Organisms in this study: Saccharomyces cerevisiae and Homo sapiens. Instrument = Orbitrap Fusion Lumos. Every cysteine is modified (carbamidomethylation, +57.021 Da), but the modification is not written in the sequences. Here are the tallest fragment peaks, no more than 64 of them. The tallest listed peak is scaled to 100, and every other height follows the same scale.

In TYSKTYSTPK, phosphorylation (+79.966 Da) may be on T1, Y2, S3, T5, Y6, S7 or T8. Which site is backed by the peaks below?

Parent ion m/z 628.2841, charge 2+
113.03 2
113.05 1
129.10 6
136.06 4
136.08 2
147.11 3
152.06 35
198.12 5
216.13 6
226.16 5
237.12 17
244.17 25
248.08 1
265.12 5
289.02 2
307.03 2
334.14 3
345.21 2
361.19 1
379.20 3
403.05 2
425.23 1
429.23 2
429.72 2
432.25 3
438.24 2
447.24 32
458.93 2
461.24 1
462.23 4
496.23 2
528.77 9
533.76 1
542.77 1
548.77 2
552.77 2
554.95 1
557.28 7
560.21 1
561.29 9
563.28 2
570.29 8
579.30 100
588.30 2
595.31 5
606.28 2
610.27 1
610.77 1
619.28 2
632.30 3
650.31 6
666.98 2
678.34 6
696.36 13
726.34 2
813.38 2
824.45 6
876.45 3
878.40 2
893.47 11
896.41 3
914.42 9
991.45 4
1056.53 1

The position is S3, as in TYS[+79.9663]KTYSTPK. b_2 at 265.12, y_8 2+ at 496.23 and y_8 at 991.45 can be explained by S3 but not by Y2. b_2 at 265.12, y_8 2+ at 496.23 and y_8 at 991.45 can be matched with the modification on S3, but not with it on T1. Looking at b_4 at 560.21, y_6 at 696.36 and y_7 at 824.45, the match is with S3, not with T5.

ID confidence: confident
Explained peaks: 579.30 [precursor-H3PO4 2+]; 447.24 [y_8-H3PO4 2+]; 244.17 [y_2]; 237.12 [a_2]; 696.36 [y_6]; 893.47 [y_8-H3PO4]; 528.77 [y_9-H3PO4 2+]; 914.42 [b_8-H3PO4]; 129.10 [y_1-H2O]; 678.34 [y_6-H2O]; 824.45 [y_7]; 226.16 [y_2-H2O]; 265.12 [b_2]; 595.31 [y_5]; 991.45 [y_8]; 462.23 [b_4-H3PO4]; 147.11 [y_1]; 432.25 [y_4]; 334.14 [b_3-H3PO4]; 345.21 [y_3]; 563.28 [b_5-H3PO4]; 813.38 [b_7-H3PO4]; 136.08 [immonium Y]; 726.34 [b_6-H3PO4]; 496.23 [y_8 2+]; 619.28 [precursor-H2O 2+]; 1056.53 [y_9-H3PO4]; 560.21 [b_4]